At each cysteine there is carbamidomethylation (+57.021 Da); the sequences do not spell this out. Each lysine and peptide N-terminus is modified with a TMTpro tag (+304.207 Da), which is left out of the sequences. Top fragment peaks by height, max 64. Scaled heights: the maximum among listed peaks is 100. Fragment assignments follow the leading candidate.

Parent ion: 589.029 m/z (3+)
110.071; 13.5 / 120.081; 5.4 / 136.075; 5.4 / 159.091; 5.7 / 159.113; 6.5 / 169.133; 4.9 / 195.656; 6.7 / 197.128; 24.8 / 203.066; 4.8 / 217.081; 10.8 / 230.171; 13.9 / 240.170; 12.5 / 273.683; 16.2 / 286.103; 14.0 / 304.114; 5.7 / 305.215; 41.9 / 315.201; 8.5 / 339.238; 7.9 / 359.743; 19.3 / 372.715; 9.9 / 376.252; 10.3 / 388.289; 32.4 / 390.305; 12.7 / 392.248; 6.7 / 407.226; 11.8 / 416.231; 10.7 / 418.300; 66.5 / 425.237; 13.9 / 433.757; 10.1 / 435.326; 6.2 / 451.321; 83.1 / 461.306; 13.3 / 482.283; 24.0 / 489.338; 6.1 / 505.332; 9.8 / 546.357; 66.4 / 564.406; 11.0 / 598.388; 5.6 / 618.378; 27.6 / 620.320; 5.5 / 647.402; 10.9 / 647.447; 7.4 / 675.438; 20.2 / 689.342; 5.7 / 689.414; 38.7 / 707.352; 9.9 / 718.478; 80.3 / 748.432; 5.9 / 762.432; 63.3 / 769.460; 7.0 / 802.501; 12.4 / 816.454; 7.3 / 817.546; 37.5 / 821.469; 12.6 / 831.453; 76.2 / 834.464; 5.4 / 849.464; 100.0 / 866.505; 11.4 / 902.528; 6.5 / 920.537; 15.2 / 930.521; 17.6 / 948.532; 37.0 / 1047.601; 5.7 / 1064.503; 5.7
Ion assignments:
| m/z | ion |
|---|---|
| 849.464 | b5 |
| 451.321 | y1 |
| 718.478 | y4 |
| 831.453 | b5-18 |
| 418.300 | b1 |
| 546.357 | b2 |
| 762.432 | b4 |
| 305.215 | cleaved tag |
| 817.546 | y5 |
| 948.532 | b6 |
| 197.128 | int(T[Dehydrated]L) |
| 359.743 | y4^2 |
| 930.521 | b6-18 |
| 920.537 | a6 |
| 286.103 | int(TDS-18) |
| 390.305 | a1 |
| 821.469 | a5 |
| 564.406 | y2 |
| 647.402 | b3 |
| 217.081 | int(TD) |
| 647.447 | y3 |
| 304.114 | int(TDS) |
| 1047.601 | b7 |
| 169.133 | int(T[Dehydrated]L-28) |
| 203.066 | int(DS) |
Suggested sequence: IQTDSVVAT[Dehydrated]LK, very likely
Modified residues: dehydration on T9
Molecular formula: C67[13C]14H139N15[15N]4O23
Cleavages seen: 10 of 10
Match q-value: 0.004
Source protein: Porphobilinogen deaminase (HMBS, P08397)
Position in protein: 33-43
Precursor neutral mass: 1764.065 Da

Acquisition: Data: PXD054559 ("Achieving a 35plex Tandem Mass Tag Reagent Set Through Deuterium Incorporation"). Taxonomy: Homo sapiens. The sample: material: cells. The protease here was trypsin. Fragmentation technique: HCD.